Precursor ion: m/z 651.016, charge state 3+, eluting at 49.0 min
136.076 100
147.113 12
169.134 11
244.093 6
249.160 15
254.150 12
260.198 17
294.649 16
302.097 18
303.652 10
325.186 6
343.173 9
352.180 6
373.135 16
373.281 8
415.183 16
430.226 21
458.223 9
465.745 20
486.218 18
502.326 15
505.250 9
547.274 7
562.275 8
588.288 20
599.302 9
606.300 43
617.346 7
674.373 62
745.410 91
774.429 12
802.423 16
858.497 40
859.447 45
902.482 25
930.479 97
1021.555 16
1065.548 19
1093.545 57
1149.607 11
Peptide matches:
1. RGQYTPVGAYLAGDEIIK	very high
Modifications: none; Chemical formula: C88H139N23O27; Calculated monoisotopic mass: 1950.0211 Da; Share of listed intensity explained: 93%; Measured neutral mass: 1950.026 Da; Stretches of unproven order: R1-Y4
Interpreted peaks: 147.11 [y1 +K], 260.20 [y2 +I], 373.28 [y3 +I], 502.33 [y4 +E], 617.35 [y5 +D], 674.37 [y6 +G], 745.41 [y7 +A], 858.50 [y8 +L], 1021.56 [y9 +Y], 1149.61 [y11 +GA], 505.25 [b4], 606.30 [b5 +T], 303.65 [b5 2+], 352.18 [b6 2+ +P], 802.42 [b7 +V], 859.45 [b8 +G], 430.23 [b8 2+], 930.48 [b9 +A], 465.75 [b9 2+], 1093.55 [b10 +Y], 547.27 [b10 2+], 588.29 [b5-H2O], 294.65 [b5-H2O 2+], 343.17 [b6-H2O 2+], 774.43 [a7], 902.48 [a9], 1065.55 [a10], 244.09 [int AGD], 254.15 [int PVG], 302.10 [int GDE], 325.19 [int PVGA], 373.14 [int AGDE], 415.18 [int GDEI], 136.08 [Y immonium]

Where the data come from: organism=Verticillium dahliae JR2. Recorded for this sample: strain: JR2; material: mycelium; medium: simulated xylem medium (liquid); time: 2 days. Digestion was done with trypsin. How were the spectra acquired? On Q Exactive HF, using HCD.